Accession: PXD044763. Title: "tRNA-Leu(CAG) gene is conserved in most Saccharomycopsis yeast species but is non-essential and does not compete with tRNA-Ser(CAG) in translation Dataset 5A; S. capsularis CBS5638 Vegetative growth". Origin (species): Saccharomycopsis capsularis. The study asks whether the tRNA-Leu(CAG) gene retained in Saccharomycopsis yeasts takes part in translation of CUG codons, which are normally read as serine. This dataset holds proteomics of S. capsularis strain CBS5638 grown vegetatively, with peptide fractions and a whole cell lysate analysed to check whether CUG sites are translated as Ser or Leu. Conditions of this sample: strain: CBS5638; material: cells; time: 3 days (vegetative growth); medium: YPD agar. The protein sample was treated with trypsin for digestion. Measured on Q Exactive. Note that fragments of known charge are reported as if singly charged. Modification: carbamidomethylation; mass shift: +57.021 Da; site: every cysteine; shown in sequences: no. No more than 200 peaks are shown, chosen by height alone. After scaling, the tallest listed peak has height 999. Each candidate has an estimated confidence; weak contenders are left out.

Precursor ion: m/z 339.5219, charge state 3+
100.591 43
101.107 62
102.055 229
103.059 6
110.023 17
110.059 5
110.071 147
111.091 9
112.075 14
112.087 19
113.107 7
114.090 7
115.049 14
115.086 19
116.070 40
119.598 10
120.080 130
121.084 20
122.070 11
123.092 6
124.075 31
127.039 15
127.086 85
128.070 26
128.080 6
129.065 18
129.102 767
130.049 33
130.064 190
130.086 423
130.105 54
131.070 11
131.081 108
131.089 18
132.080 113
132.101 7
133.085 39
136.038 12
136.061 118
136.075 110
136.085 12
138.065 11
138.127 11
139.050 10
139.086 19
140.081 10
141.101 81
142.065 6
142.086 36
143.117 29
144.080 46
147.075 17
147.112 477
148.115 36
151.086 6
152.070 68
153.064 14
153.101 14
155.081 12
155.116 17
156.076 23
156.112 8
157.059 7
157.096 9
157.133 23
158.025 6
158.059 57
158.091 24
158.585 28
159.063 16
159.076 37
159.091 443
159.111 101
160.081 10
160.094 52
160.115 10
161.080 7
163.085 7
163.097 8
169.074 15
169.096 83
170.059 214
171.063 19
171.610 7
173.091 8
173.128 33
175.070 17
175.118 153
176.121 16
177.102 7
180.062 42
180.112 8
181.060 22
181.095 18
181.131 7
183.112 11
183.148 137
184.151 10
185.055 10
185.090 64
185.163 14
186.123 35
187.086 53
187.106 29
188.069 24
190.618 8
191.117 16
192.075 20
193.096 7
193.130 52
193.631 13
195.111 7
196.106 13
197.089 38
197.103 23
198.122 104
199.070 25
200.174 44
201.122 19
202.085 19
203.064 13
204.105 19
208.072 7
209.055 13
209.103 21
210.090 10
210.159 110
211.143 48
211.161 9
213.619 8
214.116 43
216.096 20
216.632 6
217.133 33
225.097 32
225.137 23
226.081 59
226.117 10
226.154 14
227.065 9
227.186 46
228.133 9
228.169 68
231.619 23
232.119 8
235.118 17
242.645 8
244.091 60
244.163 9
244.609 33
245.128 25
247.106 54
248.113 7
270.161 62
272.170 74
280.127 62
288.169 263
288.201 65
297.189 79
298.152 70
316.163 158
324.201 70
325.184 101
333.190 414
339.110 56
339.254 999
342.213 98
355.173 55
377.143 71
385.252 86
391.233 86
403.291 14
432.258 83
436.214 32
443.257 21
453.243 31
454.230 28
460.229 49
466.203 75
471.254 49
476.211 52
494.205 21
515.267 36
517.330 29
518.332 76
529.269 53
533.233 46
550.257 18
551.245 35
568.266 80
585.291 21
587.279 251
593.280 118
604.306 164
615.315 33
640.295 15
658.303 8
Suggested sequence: KVNENVWK
Estimated confidence: 99%
Mods: none; Molecular formula: C46H73N13O13; Calculated monoisotopic mass: 1015.5451 Da; Bonds covered: 6 of 7; Source protein: Phosphoenolpyruvate carboxykinase (ATP) (DASC09_025290, A0AAV5QL92); Position in protein: 82-89; Precursor neutral mass: 1015.544 Da; Stretches of unproven order: K1-V2
Assignments: 147.112 [y1] | 333.190 [y2] | 432.258 [y3] | 216.632 [y3^2+] | 228.169 [b2] | 342.213 [b3] | 171.610 [b3^2+] | 471.254 [b4] | 585.291 [b5] | 129.102 [y1-H2O] | 130.086 [y1-NH3] | 316.163 [y2-NH3] | 158.585 [y2-NH3^2+] | 529.269 [y4-NH3] | 436.214 [y7-NH3^2+] | 210.159 [b2-H2O] | 211.143 [b2-NH3] | 324.201 [b3-H2O] | 325.184 [b3-NH3] | 163.097 [b3-NH3^2+] | 453.243 [b4-H2O] | 454.230 [b4-NH3] | 568.266 [b5-NH3] | 101.107 [a1] | 200.174 [a2] | 443.257 [a4] | 102.055 [immonium E] | 159.091 [immonium W] | 103.059 [immonium E iso1] | 148.115 [y1 iso1] | 160.094 [immonium W iso1] | 211.161 [b2-H2O iso1]